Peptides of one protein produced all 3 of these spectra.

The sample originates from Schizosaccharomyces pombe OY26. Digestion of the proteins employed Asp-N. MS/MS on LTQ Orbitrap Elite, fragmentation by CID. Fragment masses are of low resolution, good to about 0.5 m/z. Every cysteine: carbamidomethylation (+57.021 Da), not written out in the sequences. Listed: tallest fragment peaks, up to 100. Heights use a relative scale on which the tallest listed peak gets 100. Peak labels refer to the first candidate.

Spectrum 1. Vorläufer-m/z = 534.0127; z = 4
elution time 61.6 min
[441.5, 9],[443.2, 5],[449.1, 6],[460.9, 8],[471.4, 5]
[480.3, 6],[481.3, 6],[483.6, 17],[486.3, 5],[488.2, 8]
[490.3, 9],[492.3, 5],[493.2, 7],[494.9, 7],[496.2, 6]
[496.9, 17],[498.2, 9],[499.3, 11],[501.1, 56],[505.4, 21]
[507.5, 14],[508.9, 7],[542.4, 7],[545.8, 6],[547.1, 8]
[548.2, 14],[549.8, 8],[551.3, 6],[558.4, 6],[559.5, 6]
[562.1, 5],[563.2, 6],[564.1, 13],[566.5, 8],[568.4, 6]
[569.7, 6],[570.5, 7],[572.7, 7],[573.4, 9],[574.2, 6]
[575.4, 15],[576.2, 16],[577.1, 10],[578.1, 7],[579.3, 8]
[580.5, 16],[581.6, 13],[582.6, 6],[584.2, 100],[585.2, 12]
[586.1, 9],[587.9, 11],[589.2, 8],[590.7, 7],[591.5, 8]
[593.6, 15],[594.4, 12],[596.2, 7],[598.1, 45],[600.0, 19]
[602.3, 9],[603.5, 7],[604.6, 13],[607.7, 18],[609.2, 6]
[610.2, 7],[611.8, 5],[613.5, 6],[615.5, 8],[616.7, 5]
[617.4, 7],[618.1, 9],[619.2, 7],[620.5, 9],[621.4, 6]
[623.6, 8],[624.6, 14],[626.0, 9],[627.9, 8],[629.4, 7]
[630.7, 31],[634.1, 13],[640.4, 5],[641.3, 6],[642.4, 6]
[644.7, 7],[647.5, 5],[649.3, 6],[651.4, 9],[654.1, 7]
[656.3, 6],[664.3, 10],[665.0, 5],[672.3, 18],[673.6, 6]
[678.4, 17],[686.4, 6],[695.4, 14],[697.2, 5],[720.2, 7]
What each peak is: 548.2 is y(4), 573.4 is b(5), 630.7 is y(15)^3+, 672.3 is b(6), 695.4 is y(5)
Sequence: DEKEAVSKYYPQFYHKT (99%)

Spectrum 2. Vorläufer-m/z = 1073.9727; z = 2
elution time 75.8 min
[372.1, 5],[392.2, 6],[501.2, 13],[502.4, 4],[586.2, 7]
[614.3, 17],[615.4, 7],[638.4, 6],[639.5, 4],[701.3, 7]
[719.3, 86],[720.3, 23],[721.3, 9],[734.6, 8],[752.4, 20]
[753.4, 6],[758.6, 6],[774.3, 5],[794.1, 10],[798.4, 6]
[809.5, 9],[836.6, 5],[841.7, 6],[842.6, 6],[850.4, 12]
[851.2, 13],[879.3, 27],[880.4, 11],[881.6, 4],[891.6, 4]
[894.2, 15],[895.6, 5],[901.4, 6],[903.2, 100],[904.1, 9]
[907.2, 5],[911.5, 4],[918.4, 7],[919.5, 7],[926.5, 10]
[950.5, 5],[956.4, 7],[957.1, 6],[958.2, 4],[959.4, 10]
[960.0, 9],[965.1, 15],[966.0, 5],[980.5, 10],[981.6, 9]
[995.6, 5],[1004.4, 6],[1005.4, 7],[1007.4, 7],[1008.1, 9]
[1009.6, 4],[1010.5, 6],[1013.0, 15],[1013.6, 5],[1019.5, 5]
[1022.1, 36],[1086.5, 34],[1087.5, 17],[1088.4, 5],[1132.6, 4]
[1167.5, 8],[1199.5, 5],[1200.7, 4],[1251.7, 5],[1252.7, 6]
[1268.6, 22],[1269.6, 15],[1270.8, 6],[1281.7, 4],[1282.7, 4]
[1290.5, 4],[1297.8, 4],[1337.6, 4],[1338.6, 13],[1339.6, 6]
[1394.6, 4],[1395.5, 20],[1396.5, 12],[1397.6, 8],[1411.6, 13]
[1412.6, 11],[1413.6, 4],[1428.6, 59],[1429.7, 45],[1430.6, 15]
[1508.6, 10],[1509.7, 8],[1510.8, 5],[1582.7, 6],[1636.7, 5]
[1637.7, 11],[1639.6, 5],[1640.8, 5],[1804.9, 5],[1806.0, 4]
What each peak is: 701.3 is y(7)-H2O, 719.3 is y(7), 720.3 is y(7) M+1, 752.4 is b(7), 753.4 is b(7) M+1, 809.5 is b(8), 879.3 is y(8), 880.4 is y(8) M+1, 903.2 is y(17)^2+, 959.4 is y(18)^2+, 965.1 is b(18)^2+, 980.5 is b(10), 1007.4 is y(9), 1167.5 is y(10), 1268.6 is b(12), 1269.6 is b(12) M+1, 1338.6 is y(12), 1339.6 is y(12) M+1, 1395.5 is y(13), 1396.5 is y(13) M+1, 1411.6 is b(13)-NH3, 1412.6 is b(13)-NH3 M+1, 1428.6 is b(13), 1429.7 is b(13) M+1, 1508.6 is y(14), 1509.7 is y(14) M+1, 1582.7 is b(15), 1636.7 is y(15), 1804.9 is y(17), 1806.0 is y(17) M+1
Sequence: DNLPAKLGGNCQCPGGCELS (99%)

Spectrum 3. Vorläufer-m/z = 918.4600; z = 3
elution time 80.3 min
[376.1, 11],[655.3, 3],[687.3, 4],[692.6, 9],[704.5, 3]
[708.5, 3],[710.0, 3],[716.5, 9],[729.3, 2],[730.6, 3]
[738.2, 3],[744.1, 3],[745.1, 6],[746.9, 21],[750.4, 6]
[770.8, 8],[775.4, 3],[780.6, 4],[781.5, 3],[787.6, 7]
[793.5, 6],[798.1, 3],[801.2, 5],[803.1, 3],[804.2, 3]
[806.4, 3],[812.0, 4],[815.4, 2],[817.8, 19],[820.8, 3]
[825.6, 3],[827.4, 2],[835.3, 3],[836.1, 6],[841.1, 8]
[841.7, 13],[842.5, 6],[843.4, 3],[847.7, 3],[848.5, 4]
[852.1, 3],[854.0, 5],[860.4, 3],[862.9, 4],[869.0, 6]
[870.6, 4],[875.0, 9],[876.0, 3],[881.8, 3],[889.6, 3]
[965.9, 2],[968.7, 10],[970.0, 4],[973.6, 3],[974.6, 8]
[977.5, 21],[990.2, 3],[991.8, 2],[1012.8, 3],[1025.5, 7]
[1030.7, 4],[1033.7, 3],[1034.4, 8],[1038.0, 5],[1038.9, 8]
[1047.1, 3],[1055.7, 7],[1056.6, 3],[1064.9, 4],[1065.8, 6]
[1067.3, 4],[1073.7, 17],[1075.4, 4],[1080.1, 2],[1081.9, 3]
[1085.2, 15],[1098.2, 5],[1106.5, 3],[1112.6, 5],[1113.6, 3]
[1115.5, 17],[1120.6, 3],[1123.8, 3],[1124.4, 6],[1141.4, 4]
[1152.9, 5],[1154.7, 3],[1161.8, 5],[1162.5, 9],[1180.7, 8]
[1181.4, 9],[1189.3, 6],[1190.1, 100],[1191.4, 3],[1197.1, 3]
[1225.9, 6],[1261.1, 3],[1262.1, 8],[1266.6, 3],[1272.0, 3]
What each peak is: 376.1 is b(3), 687.3 is b(6), 817.8 is b(23)^3+, 875.0 is b(25)^3+, 1034.4 is y(20)^2+, 1112.6 is y(10), 1113.6 is y(10) M+1, 1162.5 is b(11)-H2O, 1190.1 is y(23)^2+, 1266.6 is y(12)
Sequence: DPYPLTNPNAPLGHPGHLNSTQQATL (99%)

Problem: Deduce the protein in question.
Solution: Sec14 cytosolic factor (sec14, Q10137).

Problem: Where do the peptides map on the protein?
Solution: DPYPLTNPNAPLGHPGHLNSTQQATL (7-32), DEKEAVSKYYPQFYHKT (93-109), DNLPAKLGGNCQCPGGCELS (253-272).

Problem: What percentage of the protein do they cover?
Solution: 63/286 residues (22%).